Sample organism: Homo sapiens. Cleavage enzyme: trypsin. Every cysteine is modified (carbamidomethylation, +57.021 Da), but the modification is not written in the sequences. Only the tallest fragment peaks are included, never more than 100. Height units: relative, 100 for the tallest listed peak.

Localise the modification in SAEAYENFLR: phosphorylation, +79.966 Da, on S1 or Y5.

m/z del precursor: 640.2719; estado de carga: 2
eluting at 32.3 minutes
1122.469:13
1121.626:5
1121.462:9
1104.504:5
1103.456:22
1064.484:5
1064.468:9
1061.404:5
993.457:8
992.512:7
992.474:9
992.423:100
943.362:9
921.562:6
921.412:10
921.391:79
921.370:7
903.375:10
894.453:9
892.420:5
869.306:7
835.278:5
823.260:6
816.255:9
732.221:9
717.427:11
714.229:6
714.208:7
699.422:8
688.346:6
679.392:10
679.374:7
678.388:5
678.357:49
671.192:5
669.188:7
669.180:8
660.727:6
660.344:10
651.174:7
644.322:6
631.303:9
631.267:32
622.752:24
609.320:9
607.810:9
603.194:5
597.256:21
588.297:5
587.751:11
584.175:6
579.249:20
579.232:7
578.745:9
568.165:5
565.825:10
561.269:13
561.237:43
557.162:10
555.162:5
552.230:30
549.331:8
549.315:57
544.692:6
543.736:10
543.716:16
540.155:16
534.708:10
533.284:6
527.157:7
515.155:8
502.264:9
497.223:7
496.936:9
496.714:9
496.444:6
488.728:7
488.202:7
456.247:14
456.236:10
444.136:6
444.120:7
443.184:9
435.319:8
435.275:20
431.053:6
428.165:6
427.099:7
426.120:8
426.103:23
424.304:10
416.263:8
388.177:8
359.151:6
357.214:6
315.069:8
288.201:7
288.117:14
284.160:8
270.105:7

The observation of y8++ at 561.237, y6 at 921.391 and y7 at 992.423 is consistent with Y5 and inconsistent with S1. Y5 is the site: SAEAY[Phospho]ENFLR.

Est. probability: 99%
Peaks accounted for:
m/z 270.105: b3-H2O
m/z 288.117: b3
m/z 288.201: y2
m/z 359.151: b4
m/z 426.103: int(EAY[Phospho]-H2O)
m/z 435.275: y3
m/z 444.120: int(EAY[Phospho])
m/z 488.202: y7-NH3++
m/z 496.714: y7++
m/z 515.155: int(AEAY[Phospho])
m/z 549.315: y4
m/z 552.230: y8-H2O++
m/z 561.237: y8++
m/z 584.175: b5-H2O
m/z 587.751: y9-H2O++
m/z 631.267: precursor-H2O++
m/z 660.344: y5-H2O
m/z 678.357: y5
m/z 903.375: y6-H2O
m/z 921.391: y6
m/z 992.423: y7
m/z 1103.456: y8-H2O
m/z 1121.462: y8